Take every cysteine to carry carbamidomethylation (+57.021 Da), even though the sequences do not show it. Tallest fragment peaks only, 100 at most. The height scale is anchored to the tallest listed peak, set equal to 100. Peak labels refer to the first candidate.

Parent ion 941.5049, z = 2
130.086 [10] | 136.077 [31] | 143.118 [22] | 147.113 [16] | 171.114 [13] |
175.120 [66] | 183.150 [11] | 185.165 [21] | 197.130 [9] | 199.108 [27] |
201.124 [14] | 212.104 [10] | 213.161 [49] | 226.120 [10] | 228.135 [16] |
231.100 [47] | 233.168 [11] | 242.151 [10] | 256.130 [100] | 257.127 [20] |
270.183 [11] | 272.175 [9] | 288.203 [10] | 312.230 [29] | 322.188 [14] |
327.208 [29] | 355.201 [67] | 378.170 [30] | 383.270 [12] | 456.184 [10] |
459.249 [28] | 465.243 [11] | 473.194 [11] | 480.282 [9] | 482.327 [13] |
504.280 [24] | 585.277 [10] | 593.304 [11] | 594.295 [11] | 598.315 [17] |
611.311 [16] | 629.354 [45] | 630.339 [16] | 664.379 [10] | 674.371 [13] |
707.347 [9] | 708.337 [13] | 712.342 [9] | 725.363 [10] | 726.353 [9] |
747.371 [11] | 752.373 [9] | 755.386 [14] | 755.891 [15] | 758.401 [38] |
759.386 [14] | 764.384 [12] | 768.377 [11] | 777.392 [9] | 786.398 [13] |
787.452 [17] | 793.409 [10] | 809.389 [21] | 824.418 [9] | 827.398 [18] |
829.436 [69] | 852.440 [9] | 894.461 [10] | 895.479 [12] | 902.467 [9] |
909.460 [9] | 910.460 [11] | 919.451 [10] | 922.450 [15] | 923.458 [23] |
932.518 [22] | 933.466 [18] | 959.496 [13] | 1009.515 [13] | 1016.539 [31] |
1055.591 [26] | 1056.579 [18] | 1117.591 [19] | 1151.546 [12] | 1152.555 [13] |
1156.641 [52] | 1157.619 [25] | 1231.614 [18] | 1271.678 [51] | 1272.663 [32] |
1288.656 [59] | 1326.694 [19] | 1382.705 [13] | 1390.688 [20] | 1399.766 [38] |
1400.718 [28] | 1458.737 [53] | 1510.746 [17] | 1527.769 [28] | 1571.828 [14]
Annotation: 171.114 is a2, 175.120 is y1, 199.108 is b2, 228.135 is a3, 256.130 is b3, 257.127 is QQ internal, 322.188 is y2, 355.201 is b4, 459.249 is y3, 465.243 is b5-H2O, 593.304 is b6-H2O, 594.295 is b6-NH3, 611.311 is b6, 629.354 is y5, 708.337 is b7-H2O, 726.353 is b7, 755.386 is y13-H2O^2, 755.891 is y13-NH3^2, 758.401 is y6, 764.384 is y13^2, 809.389 is b8-H2O, 827.398 is b8, 829.436 is y7, 922.450 is b9-H2O, 923.458 is b9-NH3, 1055.591 is y9, 1156.641 is y10, 1271.678 is y11, 1382.705 is y12-NH3, 1510.746 is y13-NH3, 1527.769 is y13
Match: [+27.9949]-IGGVQQDTILAEGLHFR, high, 85%
PTMs: formylation on the N-terminus
Elemental formula: C83H132N24O26
Precursor mass error: +11.0 ppm
Intensity explained: 42%
Source protein: Prohibitin-2 (PHB2, Q99623)
Residues: 55-71
Taxon: Homo sapiens
Measured neutral mass: 1880.995 Da
Residues whose order the peaks leave open: I1-G2, G13-L14

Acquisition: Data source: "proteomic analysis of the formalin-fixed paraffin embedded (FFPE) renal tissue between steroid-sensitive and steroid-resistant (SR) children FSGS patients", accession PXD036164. This one is from Homo sapiens. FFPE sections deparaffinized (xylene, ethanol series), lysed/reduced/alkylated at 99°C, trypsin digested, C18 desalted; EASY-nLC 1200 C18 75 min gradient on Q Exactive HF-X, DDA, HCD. Recorded for this sample: material: kidney biopsy, formalin-fixed paraffin-embedded; clinical group: focal segmental glomerulosclerosis (children). The enzyme used for digestion was trypsin. The peptide ions were fragmented by HCD.